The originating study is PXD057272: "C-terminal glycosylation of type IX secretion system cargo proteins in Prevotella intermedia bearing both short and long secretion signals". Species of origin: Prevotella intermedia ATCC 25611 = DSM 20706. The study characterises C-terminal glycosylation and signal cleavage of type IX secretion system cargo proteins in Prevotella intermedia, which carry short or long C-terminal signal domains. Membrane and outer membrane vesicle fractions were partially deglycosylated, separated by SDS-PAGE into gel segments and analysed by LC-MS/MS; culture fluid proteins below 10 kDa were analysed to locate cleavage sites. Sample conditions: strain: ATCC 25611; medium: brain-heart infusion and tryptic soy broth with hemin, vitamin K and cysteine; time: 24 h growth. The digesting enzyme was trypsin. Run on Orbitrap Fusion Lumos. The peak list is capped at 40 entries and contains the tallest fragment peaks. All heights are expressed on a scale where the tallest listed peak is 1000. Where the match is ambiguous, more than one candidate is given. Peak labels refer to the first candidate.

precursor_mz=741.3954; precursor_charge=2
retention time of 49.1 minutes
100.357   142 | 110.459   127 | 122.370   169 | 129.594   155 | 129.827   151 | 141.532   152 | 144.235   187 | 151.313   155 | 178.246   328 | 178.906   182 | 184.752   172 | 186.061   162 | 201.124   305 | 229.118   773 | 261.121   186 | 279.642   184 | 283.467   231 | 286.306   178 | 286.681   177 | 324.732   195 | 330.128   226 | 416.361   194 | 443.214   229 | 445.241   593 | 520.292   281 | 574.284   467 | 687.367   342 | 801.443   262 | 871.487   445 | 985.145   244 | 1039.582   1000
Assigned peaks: none made
Rank 1: not identified